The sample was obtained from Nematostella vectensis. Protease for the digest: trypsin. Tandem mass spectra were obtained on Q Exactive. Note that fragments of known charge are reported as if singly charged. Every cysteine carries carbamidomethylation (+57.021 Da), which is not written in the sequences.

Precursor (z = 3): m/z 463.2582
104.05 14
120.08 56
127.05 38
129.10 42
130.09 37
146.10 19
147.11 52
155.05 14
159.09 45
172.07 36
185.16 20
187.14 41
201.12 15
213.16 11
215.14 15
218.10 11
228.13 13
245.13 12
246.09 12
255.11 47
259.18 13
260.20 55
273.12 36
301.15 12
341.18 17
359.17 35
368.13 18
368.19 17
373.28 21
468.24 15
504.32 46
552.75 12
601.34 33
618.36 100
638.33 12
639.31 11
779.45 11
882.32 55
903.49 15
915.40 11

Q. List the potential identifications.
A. GNTLVGDINMLLK (prob. 99%)

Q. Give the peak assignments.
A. 147.11 = y1+ | 260.20 = y2+ | 373.28 = y3+ | 187.14 = y3++ | 504.32 = y4+ | 618.36 = y5+ | 903.49 = y8+ | 172.07 = b2+ | 273.12 = b3+ | 129.10 = y1-H2O+ | 130.09 = y1-NH3+ | 601.34 = y5-NH3+ | 155.05 = b2-NH3+ | 255.11 = b3-H2O+ | 368.19 = b4-H2O+ | 468.24 = b5-NH3+ | 639.31 = b7-H2O+ | 185.16 = internal LV-CO | 213.16 = internal LV | 215.14 = internal TL | 218.10 = internal NM-CO | 228.13 = internal IN | 245.13 = internal ML | 246.09 = internal NM | 359.17 = internal INM | 104.05 = imm(M)